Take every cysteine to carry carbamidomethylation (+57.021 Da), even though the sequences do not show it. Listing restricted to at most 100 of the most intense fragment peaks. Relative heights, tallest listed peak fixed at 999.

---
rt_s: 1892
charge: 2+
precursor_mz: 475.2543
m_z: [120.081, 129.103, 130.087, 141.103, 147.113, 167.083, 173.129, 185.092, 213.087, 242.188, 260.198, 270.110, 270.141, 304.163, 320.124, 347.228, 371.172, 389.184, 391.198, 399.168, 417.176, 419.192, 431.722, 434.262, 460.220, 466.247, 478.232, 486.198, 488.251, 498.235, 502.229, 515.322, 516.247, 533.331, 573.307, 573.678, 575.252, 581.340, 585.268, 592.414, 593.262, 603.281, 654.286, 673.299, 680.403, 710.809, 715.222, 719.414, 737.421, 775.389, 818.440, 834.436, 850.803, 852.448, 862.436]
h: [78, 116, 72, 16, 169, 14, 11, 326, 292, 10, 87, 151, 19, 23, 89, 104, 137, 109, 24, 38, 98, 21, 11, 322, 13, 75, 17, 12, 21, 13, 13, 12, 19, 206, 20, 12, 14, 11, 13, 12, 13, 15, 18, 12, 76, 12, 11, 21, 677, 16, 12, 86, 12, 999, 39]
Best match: PDGFVSSLK
Reliability: 99%
Alternatives: n/a
Modifications: none | Error: +2.5 ppm | Explained intensity: 90% | Backbone bonds with an ion: 8 of 8 | Protein: Decapping and exoribonuclease protein (DXO, O77932) | Location: 296-304 | Species: Homo sapiens | Precursor neutral mass: 948.494 Da | Order not fixed by the main ion series: none
Identified fragments: y8 852.45, y7 737.42, a2 185.09, y4 434.26, b2 213.09, y5 533.33, y1 147.11, b3 270.11, y1-H2O 129.10, a4 389.18, y3 347.23, b4 417.18, internal DGF 320.12, y2 260.20, y8-H2O 834.44, immonium F 120.08, y6 680.40, p-H2O^2 466.25, y1-NH3 130.09, b4-H2O 399.17, internal GFVS 391.20, a5 488.25, y7-H2O 719.41, internal DGFV 419.19, b5 516.25, b6 603.28, b6-H2O 585.27, b5-H2O 498.24, y5-H2O 515.32, y2-H2O 242.19

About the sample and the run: Taxonomy: Homo sapiens. Fragmentation used: HCD.